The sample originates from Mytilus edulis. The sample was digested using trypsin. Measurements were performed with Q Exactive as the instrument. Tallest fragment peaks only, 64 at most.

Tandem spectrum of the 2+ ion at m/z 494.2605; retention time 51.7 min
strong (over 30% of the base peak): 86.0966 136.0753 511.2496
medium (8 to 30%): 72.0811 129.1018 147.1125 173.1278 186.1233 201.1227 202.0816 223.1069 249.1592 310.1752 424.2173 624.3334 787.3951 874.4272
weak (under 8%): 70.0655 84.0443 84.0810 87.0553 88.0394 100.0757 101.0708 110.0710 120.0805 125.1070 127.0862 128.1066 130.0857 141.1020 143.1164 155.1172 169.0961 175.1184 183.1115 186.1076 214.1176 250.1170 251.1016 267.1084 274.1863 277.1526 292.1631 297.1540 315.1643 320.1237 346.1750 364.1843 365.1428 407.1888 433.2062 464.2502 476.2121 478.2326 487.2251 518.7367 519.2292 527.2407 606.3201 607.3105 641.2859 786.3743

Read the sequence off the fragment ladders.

The precursor, m/z 494.2605 with charge state 2+, has neutral mass 986.506 Da.

y ladder, starting at 19.018 for water plus a proton, read from the C-terminus:
y1 147.1125: +128.0947 = K
y2 310.1752: +163.0627 = Y
y3 424.2173: +114.0421 = N
y4 511.2496: +87.0323 = S
y5 624.3334: +113.0838 = L/I
y6 787.3951: +163.0617 = Y
y7 874.4272: +87.0321 = S
Spacing between the final y ion and MH+: 113.09 = L/I

With a proton (1.007) as the starting point, the b ladder from the N-terminus reads:
b2 201.1227: +200.1154 = a mass that would fit L/I + S, or T + V
b3 364.1843: +163.0616 = Y

So the match is LSYISNYK, and its mass works out to 986.507 Da. Note that the steps do not separate L from I.

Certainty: 99%
Marked peaks: immonium K-NH3 84.08; immonium L/I 86.10; immonium N 87.06; y1-H2O 129.10; y1-NH3 130.09; immonium Y 136.08; y1 147.11; a2 173.13; b2-H2O 183.11; b2 201.12; SN internal 202.08; SY-CO internal 223.11; YI-CO internal 249.16; SY internal 251.10; YI internal 277.15; y2-H2O 292.16; ISN-H2O internal 297.15; y2 310.18; ISN internal 315.16; b3-H2O 346.18; b3 364.18; SNY internal 365.14; y3-NH3 407.19; y3 424.22; y4 511.25; y5-H2O 606.32; y5-NH3 607.31; y5 624.33; y6 787.40; y7 874.43